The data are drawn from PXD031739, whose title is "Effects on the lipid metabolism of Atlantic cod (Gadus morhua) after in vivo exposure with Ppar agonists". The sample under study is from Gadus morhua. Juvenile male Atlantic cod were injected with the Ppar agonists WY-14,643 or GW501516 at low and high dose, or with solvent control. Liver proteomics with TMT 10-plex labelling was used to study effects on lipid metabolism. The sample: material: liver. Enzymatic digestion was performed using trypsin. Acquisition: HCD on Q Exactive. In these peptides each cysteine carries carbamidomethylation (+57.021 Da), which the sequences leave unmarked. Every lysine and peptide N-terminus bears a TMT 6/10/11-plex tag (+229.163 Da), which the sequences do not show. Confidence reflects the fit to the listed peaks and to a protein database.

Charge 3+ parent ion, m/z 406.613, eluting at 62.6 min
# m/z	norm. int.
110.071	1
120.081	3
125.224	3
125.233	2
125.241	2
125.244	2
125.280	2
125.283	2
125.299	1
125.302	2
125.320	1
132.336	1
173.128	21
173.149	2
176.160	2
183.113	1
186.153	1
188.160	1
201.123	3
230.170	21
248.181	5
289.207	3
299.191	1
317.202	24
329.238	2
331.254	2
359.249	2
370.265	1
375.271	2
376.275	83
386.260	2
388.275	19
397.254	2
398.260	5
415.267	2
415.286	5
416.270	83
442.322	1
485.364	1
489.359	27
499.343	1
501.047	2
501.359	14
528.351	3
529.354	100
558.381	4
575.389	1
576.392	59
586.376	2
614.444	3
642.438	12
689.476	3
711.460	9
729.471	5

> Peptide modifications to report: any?
The answer is no.

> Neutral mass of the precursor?
1216.817 Da; that is (m/z − 1.00728) times 3.

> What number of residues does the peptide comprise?
7 amino acid residues.

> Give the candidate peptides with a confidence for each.
SVLISLK (almost certain, 99%)

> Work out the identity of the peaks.
- 376.275: y_1 +K
- 489.359: y_2 +L
- 576.392: y_3 +S
- 689.476: y_4 +I
- 317.202: b_1 +S
- 416.270: b_2 +V
- 529.354: b_3 +L
- 642.438: b_4 +I
- 729.471: b_5 +S
- 359.249: y_1-NH3
- 558.381: y_3-H2O
- 398.260: b_2-H2O
- 711.460: b_5-H2O
- 289.207: a_1
- 388.275: a_2
- 501.359: a_3
- 614.444: a_4
- 173.128: int. IS-CO
- 183.113: int. IS-H2O
- 201.123: int. IS
- 230.170: tag ion